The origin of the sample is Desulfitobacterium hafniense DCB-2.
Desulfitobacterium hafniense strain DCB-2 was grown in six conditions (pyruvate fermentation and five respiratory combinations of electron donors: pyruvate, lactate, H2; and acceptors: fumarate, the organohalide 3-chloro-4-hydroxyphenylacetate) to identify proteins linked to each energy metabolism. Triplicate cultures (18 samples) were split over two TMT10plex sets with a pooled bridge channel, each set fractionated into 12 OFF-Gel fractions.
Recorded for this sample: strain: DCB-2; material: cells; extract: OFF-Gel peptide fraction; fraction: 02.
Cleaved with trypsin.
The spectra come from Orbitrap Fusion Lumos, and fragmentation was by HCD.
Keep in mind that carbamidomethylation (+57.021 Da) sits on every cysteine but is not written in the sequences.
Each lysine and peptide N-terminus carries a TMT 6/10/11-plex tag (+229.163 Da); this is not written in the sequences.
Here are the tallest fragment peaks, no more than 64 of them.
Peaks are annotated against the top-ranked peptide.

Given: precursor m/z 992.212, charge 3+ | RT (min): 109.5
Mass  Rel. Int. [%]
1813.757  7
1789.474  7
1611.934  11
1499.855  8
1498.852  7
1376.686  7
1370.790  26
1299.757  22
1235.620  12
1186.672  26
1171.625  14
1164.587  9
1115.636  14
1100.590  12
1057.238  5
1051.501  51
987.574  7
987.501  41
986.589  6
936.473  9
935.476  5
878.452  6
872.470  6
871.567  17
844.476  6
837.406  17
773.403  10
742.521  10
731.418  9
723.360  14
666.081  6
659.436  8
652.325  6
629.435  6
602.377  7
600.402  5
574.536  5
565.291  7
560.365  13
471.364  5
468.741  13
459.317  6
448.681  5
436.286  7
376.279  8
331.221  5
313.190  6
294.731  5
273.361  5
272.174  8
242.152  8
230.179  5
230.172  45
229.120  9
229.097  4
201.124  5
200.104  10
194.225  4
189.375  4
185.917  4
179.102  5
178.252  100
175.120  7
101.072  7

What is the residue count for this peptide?
Length: 23 residues.

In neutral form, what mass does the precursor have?
2973.614 Da, calculated as (m/z − 1.00728) × 3.

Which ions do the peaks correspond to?
175.12: y1, 272.17: y2, 629.44: y3, 742.52: y4, 871.57: y5, 436.29: y5 2+, 986.59: y6, 1115.64: y7, 1186.67: y8, 1299.76: y9, 1370.79: y10, 1498.85: y11, 1611.93: y12, 331.22: b1, 565.29: b3, 652.33: b4, 723.36: b5, 837.41: b6, 936.47: b7, 1051.50: b8, 1164.59: b9, 1235.62: b10, 773.40: b6-CH4SO, 872.47: b7-CH4SO, 987.50: b8-CH4SO, 1100.59: b9-CH4SO, 1171.63: b10-CH4SO, 313.19: internal-LAQ, 101.07: Q immonium, 230.17: cleaved tag, 1499.86: y11 isotope

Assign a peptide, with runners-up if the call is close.
TM(ox)SSANVDLAQLQALAEDEIKPR - confident